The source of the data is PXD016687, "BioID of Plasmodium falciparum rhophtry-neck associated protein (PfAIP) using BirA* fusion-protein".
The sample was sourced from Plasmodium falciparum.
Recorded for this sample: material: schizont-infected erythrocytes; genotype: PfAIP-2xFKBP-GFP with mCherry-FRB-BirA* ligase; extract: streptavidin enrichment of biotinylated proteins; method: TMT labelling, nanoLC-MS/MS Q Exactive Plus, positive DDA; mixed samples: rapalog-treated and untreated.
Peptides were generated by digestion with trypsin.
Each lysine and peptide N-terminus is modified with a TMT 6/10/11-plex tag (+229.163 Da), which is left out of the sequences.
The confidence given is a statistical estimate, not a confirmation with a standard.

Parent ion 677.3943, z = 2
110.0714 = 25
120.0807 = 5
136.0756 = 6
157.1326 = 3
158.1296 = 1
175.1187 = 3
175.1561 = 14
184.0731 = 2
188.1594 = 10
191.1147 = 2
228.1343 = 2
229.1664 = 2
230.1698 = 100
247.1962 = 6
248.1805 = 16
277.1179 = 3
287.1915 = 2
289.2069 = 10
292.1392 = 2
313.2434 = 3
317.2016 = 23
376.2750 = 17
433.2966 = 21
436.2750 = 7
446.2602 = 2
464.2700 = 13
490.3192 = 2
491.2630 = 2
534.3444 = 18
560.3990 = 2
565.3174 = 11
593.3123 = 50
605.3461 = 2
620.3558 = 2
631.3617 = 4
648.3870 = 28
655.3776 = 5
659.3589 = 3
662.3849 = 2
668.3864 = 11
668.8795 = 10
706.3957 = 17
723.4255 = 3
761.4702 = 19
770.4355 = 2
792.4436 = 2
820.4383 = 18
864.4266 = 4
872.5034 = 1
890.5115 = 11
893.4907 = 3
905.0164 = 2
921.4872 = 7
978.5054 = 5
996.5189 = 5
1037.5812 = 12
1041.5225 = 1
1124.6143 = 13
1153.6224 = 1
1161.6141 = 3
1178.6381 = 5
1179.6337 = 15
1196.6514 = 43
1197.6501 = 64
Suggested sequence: SFEINTGK
Match confidence: 99%
Mods: only the fixed ones; Formula: C55[13C]8H102N12[15N]2O18; Mass error: +2.6 ppm; Backbone bonds with an ion: 7 of 7; Protein's organism: Plasmodium falciparum; Observed mass: 1352.774 Da
Peak annotations:
imm F	120.0807
internal IN	228.1343
intact tag	230.1698
internal FE	277.1179
a_1	289.2069
b_1	317.2016
y_1	376.2750
y_2	433.2966
a_2	436.2750
b_2-H2O	446.2602
b_2	464.2700
y_3	534.3444
a_3	565.3174
b_3	593.3123
y_4-NH3	631.3617
y_4	648.3870
p-H2O++	668.3864
p-NH3++	668.8795
b_4	706.3957
y_5	761.4702
a_5	792.4436
b_5	820.4383
y_6-H2O	872.5034
y_6	890.5115
a_6	893.4907
b_6	921.4872
b_7	978.5054
y_7	1037.5812